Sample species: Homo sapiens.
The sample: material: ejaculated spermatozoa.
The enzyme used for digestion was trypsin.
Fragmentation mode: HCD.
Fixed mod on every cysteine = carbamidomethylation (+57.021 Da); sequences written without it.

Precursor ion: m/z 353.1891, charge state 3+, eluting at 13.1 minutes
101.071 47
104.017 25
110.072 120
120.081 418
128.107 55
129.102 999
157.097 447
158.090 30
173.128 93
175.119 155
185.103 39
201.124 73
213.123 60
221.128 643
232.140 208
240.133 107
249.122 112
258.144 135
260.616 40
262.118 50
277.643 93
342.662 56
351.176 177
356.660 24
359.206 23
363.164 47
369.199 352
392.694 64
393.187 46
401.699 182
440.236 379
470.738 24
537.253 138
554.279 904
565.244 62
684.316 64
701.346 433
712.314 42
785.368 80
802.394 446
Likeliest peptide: VGVTFNAHGR
Match confidence: very strong
Runners-up: none
PTMs: none
Calculated mass: 1056.5465 Da
Error: -0.9 ppm
Source protein: Serine/threonine-protein phosphatase with EF-hands 1 (PPEF1, O14829)
Location: 328-337
Observed mass: 1056.545 Da
Order not shown by the fragments: V1-G2
Ions assigned: 110.072 imm. H; 120.081 imm. F; 129.102 a2; 157.097 b2; 158.090 y1-NH3; 173.128 int(VT-CO); 175.119 y1; 185.103 y3++; 201.124 int(VT); 221.128 int(TF-CO); 232.140 y2; 240.133 int(GVT-H2O); 249.122 int(TF); 258.144 int(GVT); 262.118 int(FN); 277.643 y5++; 342.662 y6-NH3++; 351.176 y6++; 363.164 int(TFN); 369.199 y3; 392.694 y7-H2O++; 393.187 y7-NH3++; 401.699 y7++; 440.236 y4; 470.738 y9-H2O++; 537.253 y5-NH3; 554.279 y5; 684.316 y6-NH3; 701.346 y6; 785.368 y7-NH3; 802.394 y7